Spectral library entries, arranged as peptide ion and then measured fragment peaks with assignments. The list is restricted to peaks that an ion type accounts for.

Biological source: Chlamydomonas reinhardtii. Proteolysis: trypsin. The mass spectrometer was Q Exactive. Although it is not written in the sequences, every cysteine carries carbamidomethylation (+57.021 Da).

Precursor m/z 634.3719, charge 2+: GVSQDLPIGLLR
244.131(9) b3
331.124(27) internal SQD
372.190(8) b4
391.274(19) y7(2+)
458.313(21) y4
469.209(17) b5-H2O
504.305(8) y9-NH3(2+)
571.395(10) y5
668.445(100) y6
781.534(8) y7
896.549(54) y8
Confidence: 99%